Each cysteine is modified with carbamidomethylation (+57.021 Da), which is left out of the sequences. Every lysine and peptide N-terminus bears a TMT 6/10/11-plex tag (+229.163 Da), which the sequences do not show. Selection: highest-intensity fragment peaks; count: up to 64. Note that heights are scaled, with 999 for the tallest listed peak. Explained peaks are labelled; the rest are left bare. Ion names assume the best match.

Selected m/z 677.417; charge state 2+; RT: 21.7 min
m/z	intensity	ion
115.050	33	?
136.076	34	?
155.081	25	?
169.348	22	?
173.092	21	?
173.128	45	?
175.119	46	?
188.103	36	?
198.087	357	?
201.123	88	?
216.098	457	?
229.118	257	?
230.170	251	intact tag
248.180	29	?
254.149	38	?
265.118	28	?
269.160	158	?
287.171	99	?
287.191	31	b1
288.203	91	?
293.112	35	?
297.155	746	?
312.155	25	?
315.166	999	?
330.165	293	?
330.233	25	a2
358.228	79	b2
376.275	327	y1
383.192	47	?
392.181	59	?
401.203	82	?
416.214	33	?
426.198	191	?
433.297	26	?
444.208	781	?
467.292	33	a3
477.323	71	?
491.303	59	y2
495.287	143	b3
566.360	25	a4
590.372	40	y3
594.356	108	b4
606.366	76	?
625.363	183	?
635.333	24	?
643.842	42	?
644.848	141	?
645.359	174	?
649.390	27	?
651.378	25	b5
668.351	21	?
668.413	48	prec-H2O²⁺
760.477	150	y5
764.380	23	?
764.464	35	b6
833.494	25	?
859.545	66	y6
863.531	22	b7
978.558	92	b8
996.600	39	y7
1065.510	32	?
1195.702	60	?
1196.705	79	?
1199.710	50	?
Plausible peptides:
1) GAHVGLVDK (99%)
PTMs: only the fixed ones
Formula: C55[13C]8H106N14[15N]2O16
Monoisotopic mass: 1352.8182 Da
Matched intensity: 20%
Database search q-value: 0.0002
From protein: Guanylate kinase (gmk, A0A6P1ZA89)
Position in protein: 191-199
Species: Oceanidesulfovibrio marinus

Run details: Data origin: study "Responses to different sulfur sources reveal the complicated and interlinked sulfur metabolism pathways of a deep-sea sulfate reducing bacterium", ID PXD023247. Species of origin: Oceanidesulfovibrio marinus. Recorded for this sample: run type: fraction series; strain: CS1; material: cells. The proteins had been digested by trypsin. Acquisition: HCD on Q Exactive Plus.